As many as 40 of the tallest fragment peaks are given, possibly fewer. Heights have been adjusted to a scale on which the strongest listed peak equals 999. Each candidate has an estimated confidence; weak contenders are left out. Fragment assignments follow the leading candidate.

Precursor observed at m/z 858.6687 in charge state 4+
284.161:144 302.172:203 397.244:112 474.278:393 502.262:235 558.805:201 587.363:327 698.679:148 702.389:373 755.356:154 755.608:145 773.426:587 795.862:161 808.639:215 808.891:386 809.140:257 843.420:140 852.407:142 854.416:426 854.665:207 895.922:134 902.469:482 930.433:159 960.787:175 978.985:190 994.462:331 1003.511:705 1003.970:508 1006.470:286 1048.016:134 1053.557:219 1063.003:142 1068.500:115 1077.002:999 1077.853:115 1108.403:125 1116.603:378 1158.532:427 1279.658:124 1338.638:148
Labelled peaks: 474.278 (y4); 587.363 (y5); 702.389 (y6); 773.426 (y7); 902.469 (y8); 1003.511 (y9); 502.262 (y9^2+); 1116.603 (y10); 558.805 (y10^2+); 1279.658 (y11); 978.985 (y17^2+); 698.679 (y18^3+); 960.787 (y25^3+); 1006.470 (y26^3+); 1077.853 (y28^3+); 808.639 (y28^4+); 302.172 (b3); 1338.638 (b12); 795.862 (b14^2+); 852.407 (b15^2+); 895.922 (b16^2+); 1077.002 (b19^2+); 1158.532 (b20^2+); 284.161 (b3-H2O); 397.244 (b4-H2O); 930.433 (b17-H2O^2+); 994.462 (b18-H2O^2+); 854.416 (prec-NH3^4+); 808.891 (y28^4+ M+1); 809.140 (y28^4+ M+2); 854.665 (prec-NH3^4+ M+1)
Ranked matches:
1. SITLHDTATC[+125.0477]GLHDLSSQFYLTEADIGKNR (prob. 99%)
Modified residues: N-ethylmaleimide on C10
Chemical formula: C148H231N41O51S
Calculated monoisotopic mass: 3430.6463 Da
Mass error: -0.2 ppm
Share of listed intensity explained: 85%
Backbone bonds with an ion: 17 of 29
Protein match: E1 ubiquitin-activating enzyme (Uba1, Q8T0L3)
Location: 243-272
Organism: Drosophila melanogaster
Measured neutral mass: 3430.646 Da
Order taken from the database: S1-I2, D6-L12, S17-F19, G27-R30

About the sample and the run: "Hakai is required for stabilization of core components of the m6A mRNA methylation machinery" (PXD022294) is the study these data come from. Source species: Drosophila melanogaster. Experimental condition: strain: S2R+; material: cells; genotype: control knockdown (lacZ dsRNA). Proteins were subjected to digestion with trypsin. Instrument = Q Exactive Plus; fragmentation = HCD.